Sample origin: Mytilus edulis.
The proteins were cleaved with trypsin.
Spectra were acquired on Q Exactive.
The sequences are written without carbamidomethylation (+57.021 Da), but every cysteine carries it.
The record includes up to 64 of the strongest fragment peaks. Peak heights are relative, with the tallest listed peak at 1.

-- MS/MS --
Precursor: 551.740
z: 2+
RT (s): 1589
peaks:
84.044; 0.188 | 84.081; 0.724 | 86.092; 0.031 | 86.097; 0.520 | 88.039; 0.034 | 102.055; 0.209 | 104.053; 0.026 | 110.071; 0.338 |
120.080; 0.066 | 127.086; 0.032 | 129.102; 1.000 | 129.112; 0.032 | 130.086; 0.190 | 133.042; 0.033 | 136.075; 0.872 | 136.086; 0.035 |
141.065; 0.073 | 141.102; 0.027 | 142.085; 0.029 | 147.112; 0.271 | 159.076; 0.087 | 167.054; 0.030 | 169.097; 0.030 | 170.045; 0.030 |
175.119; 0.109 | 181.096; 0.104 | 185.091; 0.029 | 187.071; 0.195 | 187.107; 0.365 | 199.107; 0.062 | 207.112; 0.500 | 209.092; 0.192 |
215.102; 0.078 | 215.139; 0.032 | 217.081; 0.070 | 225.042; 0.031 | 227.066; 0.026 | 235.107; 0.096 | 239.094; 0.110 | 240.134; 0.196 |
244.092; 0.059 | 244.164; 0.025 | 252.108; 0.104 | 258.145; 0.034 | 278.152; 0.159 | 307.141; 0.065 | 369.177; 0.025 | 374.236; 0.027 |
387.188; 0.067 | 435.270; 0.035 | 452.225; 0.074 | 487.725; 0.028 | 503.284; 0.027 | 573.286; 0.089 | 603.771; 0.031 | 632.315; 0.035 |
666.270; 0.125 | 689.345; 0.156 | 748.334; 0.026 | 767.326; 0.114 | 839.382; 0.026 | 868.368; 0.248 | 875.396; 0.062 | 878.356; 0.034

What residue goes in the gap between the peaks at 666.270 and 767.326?
The peaks are 101.056 apart, matching threonine (T) with residue mass 101.048.

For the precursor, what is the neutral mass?
M = (m/z − 1.00728) × 2 = 1101.465 Da.

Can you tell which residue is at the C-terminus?
Lysine, i.e. K.

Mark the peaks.
147.112 y1 +K | 278.152 y2 +M | 666.270 y6 | 767.326 y7 +T | 868.368 y8 +T | 235.107 b2 +AY | 129.102 y1-H2O | 130.086 y1-NH3 | 207.112 a2 | 84.044 immonium E-H2O | 84.081 immonium K-NH3 | 88.039 immonium D | 102.055 immonium E | 104.053 immonium M | 136.075 immonium Y

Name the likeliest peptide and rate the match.
AYTTDSGEMK
Estimated confidence: very strong, 98%

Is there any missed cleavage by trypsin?
None were missed.